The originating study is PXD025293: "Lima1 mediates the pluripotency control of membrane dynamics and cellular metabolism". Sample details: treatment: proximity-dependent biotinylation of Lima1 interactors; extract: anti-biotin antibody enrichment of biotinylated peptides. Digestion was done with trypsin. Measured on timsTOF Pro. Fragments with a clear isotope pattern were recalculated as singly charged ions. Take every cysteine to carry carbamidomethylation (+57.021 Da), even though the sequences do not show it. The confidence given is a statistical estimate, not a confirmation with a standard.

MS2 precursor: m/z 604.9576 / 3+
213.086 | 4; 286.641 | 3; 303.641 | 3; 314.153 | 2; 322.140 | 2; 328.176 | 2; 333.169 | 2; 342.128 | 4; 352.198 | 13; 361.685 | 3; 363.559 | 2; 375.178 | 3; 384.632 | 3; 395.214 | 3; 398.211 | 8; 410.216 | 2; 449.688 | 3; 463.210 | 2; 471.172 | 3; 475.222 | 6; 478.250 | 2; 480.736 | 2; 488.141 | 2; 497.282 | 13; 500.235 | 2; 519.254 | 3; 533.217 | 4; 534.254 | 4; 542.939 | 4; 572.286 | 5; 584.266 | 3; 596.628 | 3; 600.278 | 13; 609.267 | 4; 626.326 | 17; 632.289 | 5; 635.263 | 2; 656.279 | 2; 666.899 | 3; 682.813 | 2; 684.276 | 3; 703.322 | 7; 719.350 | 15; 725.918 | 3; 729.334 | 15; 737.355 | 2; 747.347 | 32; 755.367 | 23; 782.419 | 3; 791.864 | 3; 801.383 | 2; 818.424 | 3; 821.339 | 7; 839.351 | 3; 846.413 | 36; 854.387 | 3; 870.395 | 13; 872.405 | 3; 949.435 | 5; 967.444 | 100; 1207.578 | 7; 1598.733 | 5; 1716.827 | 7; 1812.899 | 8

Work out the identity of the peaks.
ion	m/z
y4	398.211
y5 +V	497.282
y6 +E	626.326
y7 +E	755.367
y8 +D	870.395
y9 +P	967.444
y14	1598.733
b3 +TIH	352.198
b5 +M(+15.99)T	600.278
b6 +F	747.347
b7 +V	846.413
y7-H2O	737.355
y9-H2O	949.435
y9-H2O²⁺	475.222
b6-H2O	729.334
b7-CH4SO	782.419
a5	572.286
a6	719.350
a7	818.424
int PD	213.086
int PDE	342.128
int PDEE	471.172
int HM(+15.99)TF	533.217

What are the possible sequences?
* TIHM(+15.99)TFVPDEEVGGHK (confidence 0.99)

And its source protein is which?
Aminoacylase-1 (Acy1, Q99JW2), residues 138 to 153.

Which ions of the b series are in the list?
b3, b5, b6 and b7.

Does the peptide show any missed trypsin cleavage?
Zero.

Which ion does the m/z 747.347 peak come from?
m/z 747.347 is identified as b6, representing the first 6 residues (TIHMTF), charge 1+.